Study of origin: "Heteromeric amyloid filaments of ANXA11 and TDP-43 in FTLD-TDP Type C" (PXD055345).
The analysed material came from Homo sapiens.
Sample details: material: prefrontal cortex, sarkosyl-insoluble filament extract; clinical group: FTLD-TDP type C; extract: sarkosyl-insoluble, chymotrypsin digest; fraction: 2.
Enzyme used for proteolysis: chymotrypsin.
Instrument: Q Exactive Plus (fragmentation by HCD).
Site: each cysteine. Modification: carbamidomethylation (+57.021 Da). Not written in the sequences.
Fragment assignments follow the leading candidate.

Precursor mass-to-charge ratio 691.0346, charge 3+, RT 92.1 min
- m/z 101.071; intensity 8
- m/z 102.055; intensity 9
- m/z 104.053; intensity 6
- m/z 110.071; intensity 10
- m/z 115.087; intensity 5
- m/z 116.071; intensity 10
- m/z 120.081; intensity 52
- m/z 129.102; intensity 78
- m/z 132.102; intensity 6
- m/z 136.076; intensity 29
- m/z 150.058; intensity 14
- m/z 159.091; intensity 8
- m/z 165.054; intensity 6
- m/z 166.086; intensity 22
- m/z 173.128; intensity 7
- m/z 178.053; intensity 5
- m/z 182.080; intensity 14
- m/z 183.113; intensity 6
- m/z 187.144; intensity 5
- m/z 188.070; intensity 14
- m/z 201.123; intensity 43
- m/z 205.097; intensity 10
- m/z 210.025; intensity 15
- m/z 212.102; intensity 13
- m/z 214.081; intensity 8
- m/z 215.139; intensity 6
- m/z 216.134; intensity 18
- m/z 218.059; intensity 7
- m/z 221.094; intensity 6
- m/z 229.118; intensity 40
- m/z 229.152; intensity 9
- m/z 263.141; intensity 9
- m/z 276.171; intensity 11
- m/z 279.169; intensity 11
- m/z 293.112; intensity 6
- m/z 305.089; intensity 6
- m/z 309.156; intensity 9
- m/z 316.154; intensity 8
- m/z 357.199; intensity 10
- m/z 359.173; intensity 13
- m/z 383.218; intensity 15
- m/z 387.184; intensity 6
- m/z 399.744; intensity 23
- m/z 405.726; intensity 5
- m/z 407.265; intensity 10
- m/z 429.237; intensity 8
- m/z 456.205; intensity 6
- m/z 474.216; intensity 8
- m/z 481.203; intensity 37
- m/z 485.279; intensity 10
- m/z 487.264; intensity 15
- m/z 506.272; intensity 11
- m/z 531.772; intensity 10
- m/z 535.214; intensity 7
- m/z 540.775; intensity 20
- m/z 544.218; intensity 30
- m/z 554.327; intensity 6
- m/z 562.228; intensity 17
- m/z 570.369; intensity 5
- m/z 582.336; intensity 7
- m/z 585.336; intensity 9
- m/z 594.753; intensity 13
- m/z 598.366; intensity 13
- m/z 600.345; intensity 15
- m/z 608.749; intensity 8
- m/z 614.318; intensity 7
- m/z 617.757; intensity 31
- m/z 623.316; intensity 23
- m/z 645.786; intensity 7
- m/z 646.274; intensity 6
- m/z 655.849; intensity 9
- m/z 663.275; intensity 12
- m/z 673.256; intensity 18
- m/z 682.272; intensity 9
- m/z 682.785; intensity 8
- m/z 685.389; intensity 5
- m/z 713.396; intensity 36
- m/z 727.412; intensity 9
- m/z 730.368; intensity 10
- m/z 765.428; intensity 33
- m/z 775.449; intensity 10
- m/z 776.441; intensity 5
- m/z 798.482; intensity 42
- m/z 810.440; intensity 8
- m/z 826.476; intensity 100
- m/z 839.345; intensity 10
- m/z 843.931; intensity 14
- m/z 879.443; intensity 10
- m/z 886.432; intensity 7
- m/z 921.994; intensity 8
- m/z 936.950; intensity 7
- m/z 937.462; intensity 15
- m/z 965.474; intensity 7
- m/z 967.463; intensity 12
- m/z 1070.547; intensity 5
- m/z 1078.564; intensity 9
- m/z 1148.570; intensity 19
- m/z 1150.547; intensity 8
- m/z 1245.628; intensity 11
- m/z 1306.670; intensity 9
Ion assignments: 166.086 [y1 +F]; 279.169 [y2 +L]; 407.265 [y3 +K]; 554.327 [y4 +F]; 765.428 [y6 +PN]; 383.218 [y6²⁺]; 1148.570 [y10]; 1245.628 [y11 +P]; 623.316 [y11²⁺]; 921.994 [y16²⁺]; 229.118 [b2 +VE]; 429.237 [b4 +IS]; 585.336 [b5 +R]; 713.396 [b6 +Q]; 357.199 [b6²⁺]; 826.476 [b7 +L]; 1306.670 [b12]; 201.123 [a2]; 798.482 [a7]; 309.156 [internal PPN]; 359.173 [internal PNF]; 481.203 [internal PPNGD]; 485.279 [internal ISRQ]; 487.264 [internal PNFK]; 600.345 [internal PNFKL]; 101.071 [imm. Q]; 102.055 [imm. E]; 120.081 [imm. F]
Possible identities:
* VEISRQLPPNGDPNFKLF (prob. 99%)
Mods: none
Monoisotopic mass: 2070.0898 Da
Precursor error: -3.8 ppm
Cleavages seen: 11 of 17
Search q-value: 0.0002
Protein match: Far upstream element-binding protein 2 (KHSRP, Q92945)